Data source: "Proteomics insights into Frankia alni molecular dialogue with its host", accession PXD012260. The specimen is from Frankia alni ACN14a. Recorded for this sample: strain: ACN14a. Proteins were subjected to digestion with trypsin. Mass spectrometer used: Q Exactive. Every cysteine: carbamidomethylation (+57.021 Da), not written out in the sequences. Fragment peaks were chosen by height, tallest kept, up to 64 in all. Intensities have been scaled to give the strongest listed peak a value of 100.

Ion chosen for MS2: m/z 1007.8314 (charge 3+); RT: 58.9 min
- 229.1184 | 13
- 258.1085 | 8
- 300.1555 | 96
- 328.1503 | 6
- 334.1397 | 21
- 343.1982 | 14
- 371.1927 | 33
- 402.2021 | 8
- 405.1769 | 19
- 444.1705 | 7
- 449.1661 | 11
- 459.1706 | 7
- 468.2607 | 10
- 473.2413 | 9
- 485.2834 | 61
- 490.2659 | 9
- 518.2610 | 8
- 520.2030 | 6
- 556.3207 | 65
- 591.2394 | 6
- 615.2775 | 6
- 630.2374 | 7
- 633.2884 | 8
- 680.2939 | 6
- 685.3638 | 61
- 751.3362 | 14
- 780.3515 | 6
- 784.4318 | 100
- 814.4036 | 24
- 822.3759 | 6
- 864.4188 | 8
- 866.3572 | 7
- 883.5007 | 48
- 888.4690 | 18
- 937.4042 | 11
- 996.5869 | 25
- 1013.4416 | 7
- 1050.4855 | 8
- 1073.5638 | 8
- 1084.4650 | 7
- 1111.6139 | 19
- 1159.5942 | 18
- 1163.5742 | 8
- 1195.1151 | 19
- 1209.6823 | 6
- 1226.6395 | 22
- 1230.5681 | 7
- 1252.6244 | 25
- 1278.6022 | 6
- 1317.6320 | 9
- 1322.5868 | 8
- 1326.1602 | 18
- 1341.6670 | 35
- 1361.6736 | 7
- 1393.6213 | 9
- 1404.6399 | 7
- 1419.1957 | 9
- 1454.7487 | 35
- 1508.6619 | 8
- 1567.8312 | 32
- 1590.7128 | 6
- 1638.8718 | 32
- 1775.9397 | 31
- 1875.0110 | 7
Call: ALDAFDAGDEAAVHALLDDDLVVEAPGGVR
Confidence: almost certain
Modifications: none
Calculated mass: 3020.4727 Da
Precursor error: -0.1 ppm
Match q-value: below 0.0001
Source protein: SnoaL-like domain-containing protein (FRAAL5602, Q0RE76)
Position in protein: 11-40
Measured neutral mass: 3020.472 Da
Fragment ions:
internal LD 229.1184
b3 300.1555
internal DAF 334.1397
a4 343.1982
b4 371.1927
internal AFDA 405.1769
internal DAFD 449.1661
internal LDDD 459.1706
y5-NH3 468.2607
y5 485.2834
a5 490.2659
b5 518.2610
y6 556.3207
b6-H2O 615.2775
b6 633.2884
y7 685.3638
y8 784.4318
y9 883.5007
y17²⁺ 888.4690
y10 996.5869
y21²⁺ 1073.5638
y11 1111.6139
y23²⁺ 1159.5942
y24²⁺ 1195.1151
y12 1226.6395
y25²⁺ 1252.6244
b26²⁺ 1317.6320
y26²⁺ 1326.1602
y13 1341.6670
y27²⁺ 1361.6736
y28²⁺ 1419.1957
y14 1454.7487
y15 1567.8312
y16 1638.8718
y17 1775.9397
y18 1875.0110